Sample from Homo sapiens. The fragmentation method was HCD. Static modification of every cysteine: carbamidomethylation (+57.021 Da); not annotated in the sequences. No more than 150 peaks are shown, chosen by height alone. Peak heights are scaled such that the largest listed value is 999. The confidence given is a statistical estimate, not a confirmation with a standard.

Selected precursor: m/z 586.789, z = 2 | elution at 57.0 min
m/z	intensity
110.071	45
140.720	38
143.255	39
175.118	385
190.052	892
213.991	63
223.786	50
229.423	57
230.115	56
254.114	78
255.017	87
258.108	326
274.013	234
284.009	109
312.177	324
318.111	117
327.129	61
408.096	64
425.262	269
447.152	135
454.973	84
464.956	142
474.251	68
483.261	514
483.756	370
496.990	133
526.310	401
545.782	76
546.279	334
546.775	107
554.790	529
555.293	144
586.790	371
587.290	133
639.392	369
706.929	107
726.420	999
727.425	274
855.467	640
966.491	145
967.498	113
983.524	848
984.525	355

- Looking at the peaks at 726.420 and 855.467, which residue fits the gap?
  It works out to 129.047, which fits glutamate (E) (residue mass 129.043).

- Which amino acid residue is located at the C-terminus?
  R = arginine.

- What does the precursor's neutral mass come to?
  Computed: 1171.563 Da. Method: (m/z − 1.00728) × 2.

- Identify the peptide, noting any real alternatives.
  [+42.0106]-M[+15.9949]QESLTLHR (99%)

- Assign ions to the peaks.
  y6 at 726.42, b1 at 190.05, y8 at 983.52, y7 at 855.47, precursor-CH4SO++ at 554.79, y8-H2O++ at 483.26, y4 at 526.31, y1 at 175.12, precursor++ at 586.79, y8-NH3++ at 483.76, y5 at 639.39, y8 iso1 at 984.53, internal-QE at 258.11, y2 at 312.18, y6 iso1 at 727.43, y3 at 425.26, y8-NH3 at 966.49, precursor-CH4SO++ iso1 at 555.29, b3 at 447.15, precursor++ iso1 at 587.29, b2 at 318.11, y8-NH3 iso1 at 967.50, b2-CH4SO at 254.11, internal-QE-CO at 230.12, H immonium at 110.07